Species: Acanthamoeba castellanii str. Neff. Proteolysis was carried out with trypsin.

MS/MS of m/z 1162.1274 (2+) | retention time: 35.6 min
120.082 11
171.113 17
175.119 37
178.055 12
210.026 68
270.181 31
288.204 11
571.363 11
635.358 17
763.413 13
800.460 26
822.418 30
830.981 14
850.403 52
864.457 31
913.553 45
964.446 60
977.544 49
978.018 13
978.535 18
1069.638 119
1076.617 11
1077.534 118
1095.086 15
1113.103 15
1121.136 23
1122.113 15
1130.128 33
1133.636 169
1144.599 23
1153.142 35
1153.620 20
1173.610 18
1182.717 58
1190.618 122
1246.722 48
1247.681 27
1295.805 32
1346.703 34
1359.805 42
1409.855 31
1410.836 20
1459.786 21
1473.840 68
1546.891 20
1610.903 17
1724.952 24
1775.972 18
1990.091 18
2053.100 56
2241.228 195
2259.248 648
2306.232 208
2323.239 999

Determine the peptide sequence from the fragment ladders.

With a charge of 2+, the precursor at m/z 1162.1274 amounts to 2322.240 Da as a neutral molecule.

The y series is read from the C-terminus and starts from water plus a proton (19.018):
y1 175.119: +156.101 = R
y2 288.204: +113.085 = L/I
y? 635.358: +347.154 = residues left unassigned
y? 763.413: +128.055 = Q
y? 864.457: +101.044 = T
y? 977.544: +113.087 = L/I
y? 1076.617: +99.073 = V
y? 1133.636: +57.019 = G
y? 1246.722: +113.086 = L/I
y? 1359.805: +113.083 = L/I
y? 1473.840: +114.035 = N
y? 1610.903: +137.063 = H
y? 1724.952: +114.049 = N
From the end of the y ladder to the whole peptide (MH+): 598.30 = residues left unassigned

Take a proton (1.007) as the start and read the b series from the N-terminus:
b2 171.113: +170.106 = maybe A + V, or G + L/I; order not shown
b3 270.181: +99.068 = V
b? 850.403: +580.222 = residues left unassigned
b? 964.446: +114.043 = N
b? 1077.534: +113.088 = L/I
b? 1190.618: +113.084 = L/I
b? 1346.703: +156.085 = maybe R, or G + V; order not shown
b? 1459.786: +113.083 = L/I

From b 270.181, y 1724.952 and the neutral mass: 329.12 = residues left unassigned

Together the steps give [gap 170.106]V[gap 329.12]NHNLLGVLTQ[gap 347.154]LR, with each open stretch written as its mass. Any L could be I.

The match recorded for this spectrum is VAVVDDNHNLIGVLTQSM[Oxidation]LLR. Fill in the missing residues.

170.106: VA, 170.106 by calculation
329.12: VDD, 329.122 by calculation
347.154: SM[Oxidation]L, 347.151 by calculation
The peptide's calculated mass is 2322.237 Da.

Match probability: 99%
Identified fragments:
| m/z | ion |
|---|---|
| 2323.239 | precursor |
| 1133.636 | y10 |
| 1190.618 | b11 |
| 1069.638 | y10-64 |
| 1077.534 | b10 |
| 1473.840 | y13 |
| 964.446 | b9 |
| 1182.717 | y11-64 |
| 850.403 | b8 |
| 977.544 | y8 |
| 1246.722 | y11 |
| 913.553 | y8-64 |
| 1359.805 | y12 |
| 175.119 | y1 |
| 1346.703 | b13 |
| 1130.128 | precursor-64^2 |
| 1295.805 | y12-64 |
| 1409.855 | y13-64 |
| 864.457 | y7 |
| 270.181 | b3 |
| 800.460 | y7-64 |
| 1724.952 | y15 |
| 1459.786 | b14 |
| 1153.620 | precursor-17^2 |
| 1775.972 | y16-64 |
| 171.113 | b2 |
| 1610.903 | y14 |
| 635.358 | y5 |
| 978.018 | y17^2 |
| 763.413 | y6 |
| 1076.617 | y9 |
| 288.204 | y2 |